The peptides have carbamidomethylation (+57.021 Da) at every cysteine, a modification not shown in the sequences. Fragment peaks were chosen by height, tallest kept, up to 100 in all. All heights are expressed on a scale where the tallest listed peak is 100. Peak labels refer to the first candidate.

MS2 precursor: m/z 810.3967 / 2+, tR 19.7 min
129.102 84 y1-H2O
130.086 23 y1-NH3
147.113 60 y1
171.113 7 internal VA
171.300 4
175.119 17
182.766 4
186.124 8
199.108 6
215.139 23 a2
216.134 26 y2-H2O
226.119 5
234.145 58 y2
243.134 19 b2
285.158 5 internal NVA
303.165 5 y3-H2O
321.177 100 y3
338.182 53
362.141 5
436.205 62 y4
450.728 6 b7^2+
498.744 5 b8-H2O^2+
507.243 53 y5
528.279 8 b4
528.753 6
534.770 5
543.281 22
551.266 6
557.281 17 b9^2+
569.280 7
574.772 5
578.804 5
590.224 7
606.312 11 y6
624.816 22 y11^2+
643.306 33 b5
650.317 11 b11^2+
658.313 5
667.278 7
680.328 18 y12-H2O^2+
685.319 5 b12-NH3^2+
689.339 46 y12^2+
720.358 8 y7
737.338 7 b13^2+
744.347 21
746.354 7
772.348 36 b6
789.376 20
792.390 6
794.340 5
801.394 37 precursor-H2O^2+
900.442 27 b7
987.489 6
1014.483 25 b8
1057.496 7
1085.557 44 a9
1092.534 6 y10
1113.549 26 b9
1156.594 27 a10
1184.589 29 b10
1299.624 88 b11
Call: IEERDEKNVADSSK (prob. 99%)
Molecular formula: C65H110N20O28 | Matched intensity: 81% | Bonds covered: 12 of 13 | Protein: Trypsin domain/PDZ domain protein (TDE_2300, Q73KB9) | Protein's organism: Treponema denticola

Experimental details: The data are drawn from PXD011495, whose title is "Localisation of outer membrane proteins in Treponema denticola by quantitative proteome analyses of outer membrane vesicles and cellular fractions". Sample source (organism): Treponema denticola ATCC 35405. SDS-PAGE for 6 min, in-gel trypsin digestion, Orbitrap (Q Exactive) LC-MS/MS, label-free quantification with MaxQuant. Conditions of this sample: strain: ATCC 35405. Enzyme used for proteolysis: trypsin. The experiment used Q Exactive as its mass spectrometer.